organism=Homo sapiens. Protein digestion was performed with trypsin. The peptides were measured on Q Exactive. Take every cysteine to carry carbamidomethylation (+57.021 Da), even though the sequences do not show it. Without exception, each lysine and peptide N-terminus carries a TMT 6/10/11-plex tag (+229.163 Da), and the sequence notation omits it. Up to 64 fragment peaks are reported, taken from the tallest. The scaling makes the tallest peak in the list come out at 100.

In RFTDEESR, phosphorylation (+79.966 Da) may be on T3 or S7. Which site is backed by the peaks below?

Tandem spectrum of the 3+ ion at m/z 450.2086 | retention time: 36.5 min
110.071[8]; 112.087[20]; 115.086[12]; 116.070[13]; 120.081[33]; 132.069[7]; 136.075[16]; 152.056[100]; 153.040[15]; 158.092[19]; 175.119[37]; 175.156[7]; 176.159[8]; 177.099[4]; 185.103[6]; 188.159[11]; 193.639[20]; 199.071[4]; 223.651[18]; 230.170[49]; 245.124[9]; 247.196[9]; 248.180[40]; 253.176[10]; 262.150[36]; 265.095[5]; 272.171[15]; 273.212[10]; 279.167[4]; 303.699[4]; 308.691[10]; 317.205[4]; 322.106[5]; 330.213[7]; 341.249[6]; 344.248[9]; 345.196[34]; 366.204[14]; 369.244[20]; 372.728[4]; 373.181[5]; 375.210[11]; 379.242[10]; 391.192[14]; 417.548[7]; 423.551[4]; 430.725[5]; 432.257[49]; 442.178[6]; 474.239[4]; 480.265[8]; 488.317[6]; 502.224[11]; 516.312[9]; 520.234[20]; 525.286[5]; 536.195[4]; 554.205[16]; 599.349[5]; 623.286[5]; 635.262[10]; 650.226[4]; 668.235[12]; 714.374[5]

The peptide is RFT[Phospho]DEESR; the site is T3. The fragment evidence, y2 at 262.150, y3 at 391.192 and y4 at 520.234, agrees with T3 but not with S7.

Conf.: 99%
Fragment ions: 112.087 is Imm-R-17, 120.081 is Imm-F, 158.092 is y1-17, 175.119 is y1, 193.639 is b1^2+, 230.170 is tag ion, 245.124 is y2-17, 262.150 is y2, 308.691 is b3-98^2+, 366.204 is b4-98^2+, 373.181 is y3-18, 391.192 is y3, 417.548 is p-98^3+, 430.725 is b5-98^2+, 502.224 is y4-18, 516.312 is b2-17, 520.234 is y4, 635.262 is y5